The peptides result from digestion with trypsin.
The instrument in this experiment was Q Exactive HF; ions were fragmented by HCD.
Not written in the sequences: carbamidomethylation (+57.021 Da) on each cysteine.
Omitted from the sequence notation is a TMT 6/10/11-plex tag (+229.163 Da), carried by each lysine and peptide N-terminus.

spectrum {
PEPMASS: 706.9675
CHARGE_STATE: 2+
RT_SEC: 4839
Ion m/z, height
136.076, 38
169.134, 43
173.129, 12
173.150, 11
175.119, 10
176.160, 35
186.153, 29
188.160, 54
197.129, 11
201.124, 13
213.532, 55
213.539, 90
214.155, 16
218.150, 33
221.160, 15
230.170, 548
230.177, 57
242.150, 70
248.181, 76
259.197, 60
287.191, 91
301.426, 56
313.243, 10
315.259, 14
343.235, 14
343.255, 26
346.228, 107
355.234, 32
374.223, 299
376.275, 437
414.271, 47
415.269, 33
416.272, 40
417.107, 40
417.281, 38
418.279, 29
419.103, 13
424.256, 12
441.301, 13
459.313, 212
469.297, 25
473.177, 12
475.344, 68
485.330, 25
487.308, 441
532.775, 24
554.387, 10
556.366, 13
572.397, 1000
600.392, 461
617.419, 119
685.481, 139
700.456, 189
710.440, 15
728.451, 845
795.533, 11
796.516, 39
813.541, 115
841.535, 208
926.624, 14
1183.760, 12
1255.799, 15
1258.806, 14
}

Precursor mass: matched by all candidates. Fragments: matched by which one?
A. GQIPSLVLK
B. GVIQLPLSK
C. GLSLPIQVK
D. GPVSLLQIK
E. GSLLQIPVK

E: GSLLQIPVK.

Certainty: confident
Peak identities: 376.275 (y1) | 475.344 (y2) | 572.397 (y3) | 685.481 (y4) | 813.541 (y5) | 926.624 (y6) | 287.191 (b1) | 374.223 (b2) | 487.308 (b3) | 600.392 (b4) | 728.451 (b5) | 841.535 (b6) | 554.387 (y3-H2O) | 796.516 (y5-NH3) | 469.297 (b3-H2O) | 710.440 (b5-H2O) | 259.197 (a1) | 346.228 (a2) | 459.313 (a3) | 700.456 (a5) | 169.134 (int. PV-CO) | 173.129 (int. SL-CO) | 197.129 (int. PV) | 201.124 (int. SL) | 214.155 (int. LQ-CO) | 242.150 (int. LQ) | 355.234 (int. LLQ) | 230.170 (intact tag)